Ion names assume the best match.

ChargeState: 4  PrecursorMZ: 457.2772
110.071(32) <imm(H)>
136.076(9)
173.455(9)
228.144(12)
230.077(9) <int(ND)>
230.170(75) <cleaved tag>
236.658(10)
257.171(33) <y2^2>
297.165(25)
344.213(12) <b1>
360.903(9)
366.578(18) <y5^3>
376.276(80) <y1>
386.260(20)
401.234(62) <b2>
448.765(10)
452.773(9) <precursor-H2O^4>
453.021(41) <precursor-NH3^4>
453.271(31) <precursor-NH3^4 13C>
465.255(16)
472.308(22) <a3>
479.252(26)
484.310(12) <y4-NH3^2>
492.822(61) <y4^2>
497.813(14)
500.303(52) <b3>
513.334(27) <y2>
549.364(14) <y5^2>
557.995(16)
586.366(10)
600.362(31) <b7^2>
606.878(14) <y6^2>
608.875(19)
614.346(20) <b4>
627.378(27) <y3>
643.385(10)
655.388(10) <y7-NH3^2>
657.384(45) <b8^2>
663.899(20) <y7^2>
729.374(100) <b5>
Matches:
* (tmt)-NGVNDIK(tmt)NHK(tmt), 0.99
Modifications: a TMT 6/10/11-plex tag on the N-terminus, a TMT 6/10/11-plex tag on K7 and a TMT 6/10/11-plex tag on K10
Formula: C71[13C]12H139N20[15N]3O22
Theoretical neutral mass: 1825.0779 Da
Mass error: +1.0 ppm
Bond coverage: 9 of 9
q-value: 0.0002
Protein match: cAMP-dependent protein kinase catalytic subunit alpha (PRKACA, P17612)
Species: Homo sapiens
Stretches of unproven order: none

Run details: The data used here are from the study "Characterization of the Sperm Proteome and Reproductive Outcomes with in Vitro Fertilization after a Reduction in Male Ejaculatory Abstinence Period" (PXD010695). The sample comes from Homo sapiens. Sample details: material: sperm from semen; clinical group: normal. Digested with trypsin. Precursors were fragmented using HCD; instrument: Orbitrap Fusion.